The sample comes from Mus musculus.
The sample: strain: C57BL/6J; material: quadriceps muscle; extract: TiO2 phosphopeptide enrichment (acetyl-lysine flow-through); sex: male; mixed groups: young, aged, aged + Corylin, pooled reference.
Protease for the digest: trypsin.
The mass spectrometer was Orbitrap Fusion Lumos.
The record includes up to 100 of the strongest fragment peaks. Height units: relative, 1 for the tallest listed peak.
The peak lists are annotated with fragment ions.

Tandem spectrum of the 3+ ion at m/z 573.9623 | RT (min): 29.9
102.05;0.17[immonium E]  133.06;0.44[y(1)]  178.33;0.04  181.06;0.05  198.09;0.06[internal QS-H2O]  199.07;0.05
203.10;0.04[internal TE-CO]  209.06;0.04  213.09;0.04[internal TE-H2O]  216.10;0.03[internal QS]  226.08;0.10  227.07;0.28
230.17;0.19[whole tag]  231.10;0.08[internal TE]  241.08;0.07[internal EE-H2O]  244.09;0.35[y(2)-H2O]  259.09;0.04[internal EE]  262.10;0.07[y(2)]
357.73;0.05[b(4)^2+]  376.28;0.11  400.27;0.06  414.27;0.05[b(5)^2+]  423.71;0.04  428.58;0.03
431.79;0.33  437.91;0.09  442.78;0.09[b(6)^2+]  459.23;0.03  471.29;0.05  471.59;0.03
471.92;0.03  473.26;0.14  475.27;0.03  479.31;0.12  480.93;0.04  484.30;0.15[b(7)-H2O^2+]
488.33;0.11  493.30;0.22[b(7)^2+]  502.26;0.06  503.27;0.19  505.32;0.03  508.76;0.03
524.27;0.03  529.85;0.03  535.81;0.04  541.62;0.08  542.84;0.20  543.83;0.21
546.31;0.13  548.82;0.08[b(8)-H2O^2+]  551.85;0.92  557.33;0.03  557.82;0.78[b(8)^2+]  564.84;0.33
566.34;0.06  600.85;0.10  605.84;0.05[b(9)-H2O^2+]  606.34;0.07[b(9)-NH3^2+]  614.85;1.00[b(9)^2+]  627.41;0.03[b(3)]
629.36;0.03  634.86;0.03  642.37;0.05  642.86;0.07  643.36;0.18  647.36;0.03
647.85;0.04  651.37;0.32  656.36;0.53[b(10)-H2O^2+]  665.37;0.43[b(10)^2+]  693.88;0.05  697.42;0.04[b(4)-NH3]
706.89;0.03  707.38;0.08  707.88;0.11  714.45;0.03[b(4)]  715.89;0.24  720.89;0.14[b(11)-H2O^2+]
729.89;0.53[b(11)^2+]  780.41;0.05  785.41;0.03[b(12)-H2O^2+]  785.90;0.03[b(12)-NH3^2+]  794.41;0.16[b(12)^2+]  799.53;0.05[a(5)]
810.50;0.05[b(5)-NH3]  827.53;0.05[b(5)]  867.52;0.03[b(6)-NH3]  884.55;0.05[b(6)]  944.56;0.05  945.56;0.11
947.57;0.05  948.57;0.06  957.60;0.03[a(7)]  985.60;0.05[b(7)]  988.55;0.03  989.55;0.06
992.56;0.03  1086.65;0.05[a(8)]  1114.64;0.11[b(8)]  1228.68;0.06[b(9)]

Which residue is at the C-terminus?
N, asparagine.

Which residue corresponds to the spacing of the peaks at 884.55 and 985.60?
Taking the difference yields 101.05, in agreement with threonine (T), residue mass 101.05.

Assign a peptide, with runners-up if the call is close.
1. (+229.16)-RLQSIGTENTEEN, 0.99

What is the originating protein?
Fructose-bisphosphate aldolase A (Aldoa, P05064), residues 43 to 55 (shared; other genes: 2).

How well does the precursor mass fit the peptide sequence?
Calc. m/z 573.9619, error +0.7 ppm.